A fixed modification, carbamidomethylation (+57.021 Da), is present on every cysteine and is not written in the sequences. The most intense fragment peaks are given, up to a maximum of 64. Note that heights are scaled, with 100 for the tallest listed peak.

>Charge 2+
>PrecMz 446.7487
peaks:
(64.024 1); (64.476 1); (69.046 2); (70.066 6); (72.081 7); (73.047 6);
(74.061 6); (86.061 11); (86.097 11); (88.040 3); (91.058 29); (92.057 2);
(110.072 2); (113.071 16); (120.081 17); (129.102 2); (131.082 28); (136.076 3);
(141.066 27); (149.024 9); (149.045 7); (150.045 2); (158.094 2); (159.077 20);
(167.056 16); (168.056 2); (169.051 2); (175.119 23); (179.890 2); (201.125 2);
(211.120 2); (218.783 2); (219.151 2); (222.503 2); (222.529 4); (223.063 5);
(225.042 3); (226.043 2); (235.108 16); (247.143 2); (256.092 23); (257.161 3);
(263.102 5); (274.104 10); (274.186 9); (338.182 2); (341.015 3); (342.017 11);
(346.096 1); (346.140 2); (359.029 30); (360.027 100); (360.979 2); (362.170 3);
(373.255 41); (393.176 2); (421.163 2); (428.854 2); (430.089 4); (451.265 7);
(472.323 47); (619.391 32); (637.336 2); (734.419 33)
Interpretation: GTDFVVVR
Assignment confidence: high
Next best: n/a
Mods: none | Share of listed intensity explained: 52% | Bonds covered: 6 of 7 | Measured neutral mass: 891.483 Da
Labelled peaks: 175.119 (y1) | 274.186 (y2) | 373.255 (y3) | 472.323 (y4) | 619.391 (y5) | 734.419 (y6) | 159.077 (b2) | 274.104 (b3) | 158.094 (y1-NH3) | 257.161 (y2-NH3) | 141.066 (b2-H2O) | 256.092 (b3-H2O) | 131.082 (a2) | 219.151 (FV-CO internal) | 235.108 (DF-CO internal) | 247.143 (FV internal) | 263.102 (DF internal) | 362.170 (DFV internal) | 72.081 (Imm-V) | 74.061 (Imm-T) | 88.040 (Imm-D) | 120.081 (Imm-F)

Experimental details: The sample was obtained from Verticillium dahliae JR2. Sample conditions: strain: JR2; material: mycelium; medium: simulated xylem medium; time: 2 days; extract: GFP pull-down eluate. Cleaved with trypsin. The instrument was Q Exactive HF. Processing: isotope clusters collapsed and converted to charge 1; other peaks left as measured.